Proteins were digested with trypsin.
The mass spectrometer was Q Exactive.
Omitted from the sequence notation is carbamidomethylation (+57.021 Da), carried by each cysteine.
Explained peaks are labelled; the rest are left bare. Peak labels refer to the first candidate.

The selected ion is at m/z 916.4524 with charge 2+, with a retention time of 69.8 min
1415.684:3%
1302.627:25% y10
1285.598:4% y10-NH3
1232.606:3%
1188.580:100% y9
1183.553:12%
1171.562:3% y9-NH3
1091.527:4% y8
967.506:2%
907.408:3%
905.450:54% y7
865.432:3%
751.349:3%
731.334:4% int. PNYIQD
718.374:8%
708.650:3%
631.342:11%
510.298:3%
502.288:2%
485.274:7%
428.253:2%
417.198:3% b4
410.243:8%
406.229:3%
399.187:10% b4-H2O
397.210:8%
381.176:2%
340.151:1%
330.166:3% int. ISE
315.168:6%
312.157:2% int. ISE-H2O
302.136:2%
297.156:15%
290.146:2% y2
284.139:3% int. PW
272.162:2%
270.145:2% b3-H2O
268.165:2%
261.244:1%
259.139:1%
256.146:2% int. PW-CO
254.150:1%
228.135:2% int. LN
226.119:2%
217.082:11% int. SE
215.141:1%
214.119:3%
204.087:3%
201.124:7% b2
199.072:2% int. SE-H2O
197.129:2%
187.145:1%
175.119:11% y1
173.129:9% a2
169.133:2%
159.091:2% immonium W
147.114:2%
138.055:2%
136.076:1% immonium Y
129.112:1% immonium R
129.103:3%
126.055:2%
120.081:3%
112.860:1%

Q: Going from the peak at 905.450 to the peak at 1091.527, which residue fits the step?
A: The spacing of 186.077 matches tryptophan (W), whose residue mass is 186.079.

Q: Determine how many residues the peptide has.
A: It has 15 residues.

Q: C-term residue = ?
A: Arginine (R)

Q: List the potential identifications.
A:
1) SISELNPWPNYIQDR - very high, 99%

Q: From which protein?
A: threonine--tRNA ligase (412200, A0A7M7MM36), residues 42 to 56.

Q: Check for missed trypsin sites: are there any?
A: None were missed.

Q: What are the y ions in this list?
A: y1, y2, y7, y8, y9 and y10.